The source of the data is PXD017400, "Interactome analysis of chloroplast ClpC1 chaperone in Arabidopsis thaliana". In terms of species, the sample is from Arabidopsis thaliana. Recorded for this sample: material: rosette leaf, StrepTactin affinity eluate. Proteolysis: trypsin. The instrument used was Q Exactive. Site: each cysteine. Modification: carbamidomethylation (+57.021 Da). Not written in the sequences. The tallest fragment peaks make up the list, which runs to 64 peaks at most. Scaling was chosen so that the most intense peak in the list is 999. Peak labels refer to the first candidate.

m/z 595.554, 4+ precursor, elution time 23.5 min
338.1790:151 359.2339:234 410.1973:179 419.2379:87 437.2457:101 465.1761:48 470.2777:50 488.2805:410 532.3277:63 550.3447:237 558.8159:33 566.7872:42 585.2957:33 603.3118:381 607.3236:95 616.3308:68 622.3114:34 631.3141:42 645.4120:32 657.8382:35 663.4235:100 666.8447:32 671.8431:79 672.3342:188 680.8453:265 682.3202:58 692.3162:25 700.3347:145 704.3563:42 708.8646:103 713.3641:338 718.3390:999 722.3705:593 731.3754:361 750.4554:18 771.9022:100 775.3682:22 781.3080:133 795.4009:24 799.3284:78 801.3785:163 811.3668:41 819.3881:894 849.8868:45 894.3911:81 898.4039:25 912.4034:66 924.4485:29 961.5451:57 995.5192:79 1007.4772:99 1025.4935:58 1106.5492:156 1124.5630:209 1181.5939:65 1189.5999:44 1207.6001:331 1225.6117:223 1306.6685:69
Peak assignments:
y3+ +IAR 359.2339
y4+ +E 488.2805
y5+ +D 603.3118
y6+ +N(+0.98) 718.3390
y7+ +T 819.3881
y7++ 410.1973
b3+ +VHT 338.1790
b4+ +V 437.2457
b5+ +L 550.3447
b6+ +I 663.4235
b7+ +S 750.4554
b10++ +TQH 558.8159
b11++ +D 616.3308
b12++ +E 680.8453
b13++ +T 731.3754
b17+++ 631.3141
y4-H2O+ 470.2777
y5-H2O+ 585.2957
y6-H2O+ 700.3347
y7-H2O+ 801.3785
y12-NH3++ 692.3162
y15-H2O++ 849.8868
b4-H2O+ 419.2379
b5-H2O+ 532.3277
b6-H2O+ 645.4120
b9-H2O+ 961.5451
b11-H2O++ 607.3236
b12-H2O++ 671.8431
b12-NH3++ 672.3342
b13-H2O++ 722.3705
b14-H2O++ 771.9022
Candidate sequences:
1. VHTVLISTQHDETVTN(+0.98)DEIAR, probability 99%
Formula: C100H163N29O38; Calculated mass: 2378.1714 Da; Share of listed intensity explained: 71%; Bond coverage: 14 of 20; Order not shown by the fragments: V1-T3, T8-H10, I19-R21